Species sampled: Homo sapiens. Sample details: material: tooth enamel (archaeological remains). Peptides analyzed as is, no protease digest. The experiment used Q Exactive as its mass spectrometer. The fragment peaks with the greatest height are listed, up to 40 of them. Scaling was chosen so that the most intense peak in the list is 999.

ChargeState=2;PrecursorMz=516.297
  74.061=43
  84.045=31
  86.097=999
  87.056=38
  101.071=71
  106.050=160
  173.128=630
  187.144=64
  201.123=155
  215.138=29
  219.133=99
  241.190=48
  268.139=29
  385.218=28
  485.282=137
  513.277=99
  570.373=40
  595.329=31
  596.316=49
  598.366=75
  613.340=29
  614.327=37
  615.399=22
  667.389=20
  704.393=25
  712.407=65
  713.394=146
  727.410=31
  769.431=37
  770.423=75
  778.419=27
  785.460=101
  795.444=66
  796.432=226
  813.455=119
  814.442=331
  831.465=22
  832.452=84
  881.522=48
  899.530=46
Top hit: SLQRLNTLS (confidence 99%)
Monoisotopic mass: 1030.5771 Da
Explained intensity: 79%
Protein's organism: Homo sapiens
Fragment assignments: 74.061 (Imm-T), 84.045 (Imm-Q-NH3), 86.097 (Imm-L/I), 87.056 (Imm-N), 101.071 (Imm-Q), 106.050 (y1), 173.128 (a2), 187.144 (int TL-CO), 201.123 (b2), 215.138 (int TL), 219.133 (y2), 485.282 (b4), 570.373 (a5), 598.366 (b5), 712.407 (b6), 785.460 (a7), 795.444 (b7-H2O), 796.432 (b7-NH3), 813.455 (b7), 814.442 (y7-NH3), 831.465 (y7)